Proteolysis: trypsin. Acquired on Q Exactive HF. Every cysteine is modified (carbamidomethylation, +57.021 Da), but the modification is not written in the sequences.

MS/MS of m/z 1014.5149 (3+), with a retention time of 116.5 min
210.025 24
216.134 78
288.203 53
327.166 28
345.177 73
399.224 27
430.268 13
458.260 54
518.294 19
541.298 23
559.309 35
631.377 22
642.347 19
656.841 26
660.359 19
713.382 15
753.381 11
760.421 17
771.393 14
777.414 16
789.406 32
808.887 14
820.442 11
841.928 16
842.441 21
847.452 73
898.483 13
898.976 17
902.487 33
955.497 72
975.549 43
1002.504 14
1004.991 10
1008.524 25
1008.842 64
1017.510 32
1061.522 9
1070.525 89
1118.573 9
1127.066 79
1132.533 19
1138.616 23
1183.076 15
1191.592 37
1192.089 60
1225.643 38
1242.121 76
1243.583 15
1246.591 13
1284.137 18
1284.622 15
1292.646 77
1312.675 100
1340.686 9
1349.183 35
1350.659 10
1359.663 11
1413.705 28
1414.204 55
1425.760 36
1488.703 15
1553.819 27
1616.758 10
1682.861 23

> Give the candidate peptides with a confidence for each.
SKELTTEIDN[+0.9840]NIEQISSYKSEITELR (0.98)

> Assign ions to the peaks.
b2 216.134
y2 288.203
b3-18 327.166
b3 345.177
a4 430.268
b4 458.260
y4 518.294
b5-18 541.298
b5 559.309
y5 631.377
b6-18 642.347
y11(2+) 656.841
b6 660.359
y12(2+) 713.382
y6 760.421
b7-18 771.393
y13(2+) 777.414
b7 789.406
b14(2+) 808.887
y14(2+) 841.928
y7 847.452
y15(2+) 898.483
b8 902.487
y16(2+) 955.497
y8 975.549
prec-17(3+) 1008.842
b9 1017.510
y18-18(2+) 1061.522
y18(2+) 1070.525
y19(2+) 1127.066
b10 1132.533
y9 1138.616
y20-17(2+) 1183.076
y20(2+) 1191.592
y20(2+) isotope 1192.089
y10 1225.643
y21(2+) 1242.121
b11 1246.591
y22-17(2+) 1284.137
y22(2+) 1292.646
y11 1312.675
y23(2+) 1349.183
b12 1359.663
y24(2+) 1413.705
y24(2+) isotope 1414.204
y12 1425.760
b13 1488.703
y13 1553.819
b14 1616.758
y14 1682.861

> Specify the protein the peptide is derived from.
Keratin, type I cytoskeletal 10 (KRT10, P13645), residues 344 to 369.